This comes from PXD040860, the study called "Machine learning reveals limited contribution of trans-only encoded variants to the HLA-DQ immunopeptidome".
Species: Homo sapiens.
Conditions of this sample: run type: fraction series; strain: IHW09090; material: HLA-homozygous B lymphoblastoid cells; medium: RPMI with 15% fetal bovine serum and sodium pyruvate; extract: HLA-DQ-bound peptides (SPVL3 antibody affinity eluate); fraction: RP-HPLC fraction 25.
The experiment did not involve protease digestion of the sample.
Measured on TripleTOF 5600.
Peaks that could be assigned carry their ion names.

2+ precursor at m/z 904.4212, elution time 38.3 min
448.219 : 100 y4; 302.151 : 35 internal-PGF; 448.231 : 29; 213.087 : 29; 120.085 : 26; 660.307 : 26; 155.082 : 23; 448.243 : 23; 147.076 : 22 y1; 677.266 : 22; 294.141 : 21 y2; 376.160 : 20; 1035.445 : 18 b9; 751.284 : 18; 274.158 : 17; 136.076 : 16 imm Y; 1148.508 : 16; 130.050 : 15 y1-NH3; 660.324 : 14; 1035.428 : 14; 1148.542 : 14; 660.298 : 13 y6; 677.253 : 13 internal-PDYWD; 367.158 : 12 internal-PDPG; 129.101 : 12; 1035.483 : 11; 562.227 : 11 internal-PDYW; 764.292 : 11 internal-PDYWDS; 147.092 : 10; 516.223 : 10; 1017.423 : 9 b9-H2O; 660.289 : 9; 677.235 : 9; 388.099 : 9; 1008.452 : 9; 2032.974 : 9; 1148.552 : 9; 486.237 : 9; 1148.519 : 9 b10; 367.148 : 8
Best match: IPDYWDSSALPDPGFQ (probable)
Chemical formula: C84H114N18O27 | Intensity explained: 43% | Bond coverage: 5 of 15 | Precursor neutral mass: 1806.828 Da